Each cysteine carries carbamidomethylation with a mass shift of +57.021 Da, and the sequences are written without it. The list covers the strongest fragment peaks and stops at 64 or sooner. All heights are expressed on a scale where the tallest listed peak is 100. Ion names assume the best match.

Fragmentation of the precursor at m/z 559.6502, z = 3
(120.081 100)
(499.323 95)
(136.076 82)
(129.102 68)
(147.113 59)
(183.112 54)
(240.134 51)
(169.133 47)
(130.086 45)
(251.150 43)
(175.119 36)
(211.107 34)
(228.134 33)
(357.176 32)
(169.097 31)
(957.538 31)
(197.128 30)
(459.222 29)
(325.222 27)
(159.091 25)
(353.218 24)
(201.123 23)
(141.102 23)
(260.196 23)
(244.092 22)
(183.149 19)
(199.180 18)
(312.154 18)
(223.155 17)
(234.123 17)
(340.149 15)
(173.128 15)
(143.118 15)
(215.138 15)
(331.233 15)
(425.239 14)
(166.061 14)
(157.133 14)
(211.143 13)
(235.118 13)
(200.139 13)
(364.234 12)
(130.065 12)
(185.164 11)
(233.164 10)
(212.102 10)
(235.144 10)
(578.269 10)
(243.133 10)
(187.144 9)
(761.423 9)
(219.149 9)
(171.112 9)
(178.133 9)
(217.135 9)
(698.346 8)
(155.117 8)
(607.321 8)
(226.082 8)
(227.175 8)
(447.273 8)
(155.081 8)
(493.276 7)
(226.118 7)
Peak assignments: 147.11 = y1 | 260.20 = y2 | 331.23 = y3 | 499.32 = y5 | 761.42 = y7 | 957.54 = y9 | 228.13 = b2 | 357.18 = b3 | 129.10 = y1-H2O | 130.09 = y1-NH3 | 211.11 = b2-NH3 | 340.15 = b3-NH3 | 200.14 = a2 | 240.13 = internal PAA | 353.22 = internal PAAI | 364.23 = internal LLH | 447.27 = internal LHPV | 459.22 = internal PVFD | 493.28 = internal ELLH | 120.08 = Imm-F
First choice: LNELLHPVFDPAAIK (99%)
Modifications: none
Elemental formula: C79H125N19O21
Precursor error: -0.6 ppm
Share of listed intensity explained: 46%
Backbone bonds with an ion: 8 of 14
Residues whose order the peaks leave open: L1-N2, L4-H6, P7-V8, F9-D10, P11-A12

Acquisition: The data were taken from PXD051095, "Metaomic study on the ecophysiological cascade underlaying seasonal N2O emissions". Long-term metaproteomics, resolved with metagenomes, was combined with ex situ kinetic tests to study the ecophysiology of a nitrous oxide (N2O)-emitting wastewater treatment plant community across seasons. The aim was to find the environmental and operational triggers of nitrification imbalance that lead to N2O emissions. Runs are activated sludge biomass samples collected over time. Recorded for this sample: organism: wastewater treatment plant microbial community; extract: total protein, tryptic peptides. Proteolysis was carried out with trypsin. Mass spectrometer: Q Exactive Plus. Fragmentation method: HCD.